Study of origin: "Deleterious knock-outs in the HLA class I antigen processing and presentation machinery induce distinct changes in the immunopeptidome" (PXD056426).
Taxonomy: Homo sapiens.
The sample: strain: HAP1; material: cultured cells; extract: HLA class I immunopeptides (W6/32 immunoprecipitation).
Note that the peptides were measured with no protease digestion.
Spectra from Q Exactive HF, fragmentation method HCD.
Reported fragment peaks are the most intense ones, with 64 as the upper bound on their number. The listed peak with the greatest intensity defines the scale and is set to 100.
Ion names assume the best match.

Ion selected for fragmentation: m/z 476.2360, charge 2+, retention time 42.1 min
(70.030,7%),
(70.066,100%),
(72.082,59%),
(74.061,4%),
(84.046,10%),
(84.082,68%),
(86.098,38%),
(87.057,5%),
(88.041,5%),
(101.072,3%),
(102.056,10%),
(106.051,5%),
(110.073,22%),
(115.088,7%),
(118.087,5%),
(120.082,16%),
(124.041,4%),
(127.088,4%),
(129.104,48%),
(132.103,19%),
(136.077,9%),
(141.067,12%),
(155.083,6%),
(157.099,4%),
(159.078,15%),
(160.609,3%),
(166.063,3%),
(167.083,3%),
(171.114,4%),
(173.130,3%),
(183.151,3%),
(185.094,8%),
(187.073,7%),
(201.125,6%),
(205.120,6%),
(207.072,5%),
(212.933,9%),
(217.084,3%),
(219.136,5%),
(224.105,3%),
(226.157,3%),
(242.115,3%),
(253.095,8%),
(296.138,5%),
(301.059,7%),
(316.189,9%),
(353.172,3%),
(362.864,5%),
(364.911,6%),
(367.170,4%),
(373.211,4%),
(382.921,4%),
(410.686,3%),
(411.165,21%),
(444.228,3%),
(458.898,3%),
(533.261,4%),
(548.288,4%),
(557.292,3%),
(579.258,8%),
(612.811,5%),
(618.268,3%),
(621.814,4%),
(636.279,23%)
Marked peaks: 132.103 = y1 +L; 219.136 = y2 +S; 316.189 = y3 +P; 373.211 = y4 +G; 159.078 = b2 +SA; 296.138 = b3 +H; 411.165 = b4 +D; 579.258 = b6 +PA; 636.279 = b7 +G; 367.170 = b8^2 +P; 410.686 = b9^2 +S; 201.125 = y2-H2O; 141.067 = b2-H2O; 618.268 = b7-H2O; 127.088 = internal GP-CO; 155.083 = internal GP; 157.099 = internal PS-CO; 167.083 = internal PS-H2O; 185.094 = internal PS; 224.105 = internal GPS-H2O; 242.115 = internal GPS; 253.095 = internal HD; 70.066 = immonium P; 86.098 = immonium L/I; 88.041 = immonium D; 110.073 = immonium H
Possible peptides:
- SAHDPAGPSL - near certain
Calculated mass: 950.4458 Da | Precursor error: +12.3 ppm | Explained intensity: 48% | Bonds covered: 7 of 9 | Species: Homo sapiens | Precursor neutral mass: 950.457 Da | Order not shown by the fragments: S1-A2, P5-A6